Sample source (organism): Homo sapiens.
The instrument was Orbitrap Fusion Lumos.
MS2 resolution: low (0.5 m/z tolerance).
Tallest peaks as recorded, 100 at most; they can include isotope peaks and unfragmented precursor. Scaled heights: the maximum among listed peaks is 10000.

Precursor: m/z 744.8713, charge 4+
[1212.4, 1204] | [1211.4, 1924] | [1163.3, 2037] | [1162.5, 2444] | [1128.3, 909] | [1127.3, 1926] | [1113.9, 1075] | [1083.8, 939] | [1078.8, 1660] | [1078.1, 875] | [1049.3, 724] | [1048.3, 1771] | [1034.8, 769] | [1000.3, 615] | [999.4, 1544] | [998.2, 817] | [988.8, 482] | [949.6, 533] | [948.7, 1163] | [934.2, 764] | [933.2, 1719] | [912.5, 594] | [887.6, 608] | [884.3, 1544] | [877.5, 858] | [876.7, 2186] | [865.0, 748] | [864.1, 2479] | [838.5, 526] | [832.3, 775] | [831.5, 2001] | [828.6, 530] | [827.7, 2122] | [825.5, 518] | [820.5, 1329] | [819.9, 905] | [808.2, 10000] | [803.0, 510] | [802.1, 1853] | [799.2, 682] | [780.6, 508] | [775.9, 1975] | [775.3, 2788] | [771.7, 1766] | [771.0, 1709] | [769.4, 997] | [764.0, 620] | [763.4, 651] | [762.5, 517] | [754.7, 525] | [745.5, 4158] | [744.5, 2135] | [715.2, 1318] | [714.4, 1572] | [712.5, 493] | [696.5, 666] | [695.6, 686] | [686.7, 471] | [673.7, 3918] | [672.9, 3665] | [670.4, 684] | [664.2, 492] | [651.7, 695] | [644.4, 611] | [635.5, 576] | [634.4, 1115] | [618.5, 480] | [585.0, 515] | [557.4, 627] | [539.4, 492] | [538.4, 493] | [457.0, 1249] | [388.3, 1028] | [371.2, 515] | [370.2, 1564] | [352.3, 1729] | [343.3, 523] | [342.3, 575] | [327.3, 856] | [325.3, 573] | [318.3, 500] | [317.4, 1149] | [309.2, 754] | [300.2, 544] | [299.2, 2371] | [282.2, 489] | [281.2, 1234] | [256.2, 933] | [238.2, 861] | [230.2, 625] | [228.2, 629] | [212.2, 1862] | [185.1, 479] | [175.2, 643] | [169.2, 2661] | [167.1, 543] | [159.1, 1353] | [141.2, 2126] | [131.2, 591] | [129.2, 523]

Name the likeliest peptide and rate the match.
ASASAPAPASATEILLT(ph)PAREEQPPQHR, 99%

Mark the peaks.
b17-H2O 2+ or y21 3+	808.2
y11 2+	672.9
y23 3+	864.1
y20 2+ or y21-H3PO4 2+	1162.5
b4-H2O	299.2
y14 2+	876.7
y14-H3PO4 2+	827.7
y19 2+	1127.3
y21 2+	1211.4
y17 2+	1048.3
y15 2+	933.2
y13-H3PO4 2+	771.0
y12-H3PO4 2+	714.4
b5-H2O	370.2
b2	159.1
y16-H3PO4 2+	948.7
y5	634.4
b5	388.3
y18 2+	1083.8
y13 2+	819.9
y19-H3PO4 2+	1078.1
y1	175.2
b3	230.2
a2	131.2
y5 13C	635.5
y6	762.5
b5-H2O 13C	371.2

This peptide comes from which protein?
Integral membrane protein 2C (ITM2C, Q9NQX7), residues 21 to 48.

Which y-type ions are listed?
y1, y5, y6, y11, y13, y14, y15, y17, y18, y19, y21 and y23.